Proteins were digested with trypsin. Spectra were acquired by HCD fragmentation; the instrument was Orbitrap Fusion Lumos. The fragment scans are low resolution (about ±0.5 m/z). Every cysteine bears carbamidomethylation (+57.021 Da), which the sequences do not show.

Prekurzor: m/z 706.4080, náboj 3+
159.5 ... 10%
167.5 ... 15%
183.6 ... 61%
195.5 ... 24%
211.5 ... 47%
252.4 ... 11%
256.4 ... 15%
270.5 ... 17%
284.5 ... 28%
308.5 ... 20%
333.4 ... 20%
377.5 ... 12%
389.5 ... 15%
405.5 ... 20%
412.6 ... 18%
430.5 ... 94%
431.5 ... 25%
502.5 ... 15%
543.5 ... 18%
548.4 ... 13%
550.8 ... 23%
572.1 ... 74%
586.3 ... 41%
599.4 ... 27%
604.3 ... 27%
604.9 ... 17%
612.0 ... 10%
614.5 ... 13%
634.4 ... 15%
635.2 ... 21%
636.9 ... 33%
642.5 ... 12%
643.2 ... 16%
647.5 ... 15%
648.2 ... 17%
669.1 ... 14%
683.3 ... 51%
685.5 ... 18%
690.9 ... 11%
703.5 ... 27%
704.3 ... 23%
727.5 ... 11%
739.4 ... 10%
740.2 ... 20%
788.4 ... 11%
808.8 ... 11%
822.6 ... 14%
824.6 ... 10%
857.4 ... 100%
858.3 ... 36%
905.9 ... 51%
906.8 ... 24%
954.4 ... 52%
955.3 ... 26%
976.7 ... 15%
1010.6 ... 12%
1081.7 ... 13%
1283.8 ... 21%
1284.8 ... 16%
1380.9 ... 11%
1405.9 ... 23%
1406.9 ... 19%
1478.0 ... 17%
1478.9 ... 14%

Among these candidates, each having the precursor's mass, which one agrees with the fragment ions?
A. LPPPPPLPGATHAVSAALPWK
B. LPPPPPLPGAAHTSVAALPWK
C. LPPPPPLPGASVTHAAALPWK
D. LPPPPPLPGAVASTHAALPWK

LPPPPPLPGAVASTHAALPWK, labeled D.

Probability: 99%
What each peak is:
| m/z | ion |
|---|---|
| 159.5 | immonium W |
| 167.5 | y2(2+) |
| 183.6 | a2 |
| 211.5 | b2 |
| 308.5 | b3 |
| 333.4 | y2 |
| 405.5 | b4 |
| 430.5 | y3 |
| 431.5 | y3 13C |
| 502.5 | b5 |
| 543.5 | y4 |
| 572.1 | y17(3+) |
| 599.4 | b6 |
| 614.5 | y5 |
| 636.9 | y19(3+) |
| 669.1 | y20(3+) |
| 685.5 | y6 |
| 703.5 | y14(2+) |
| 788.4 | b17(2+) |
| 808.8 | y16(2+) |
| 822.6 | y7 |
| 857.4 | y17(2+) |
| 905.9 | y18(2+) |
| 954.4 | y19(2+) |
| 1010.6 | y9 |
| 1081.7 | y10 |
| 1405.9 | y14 |
| 1406.9 | y14 13C |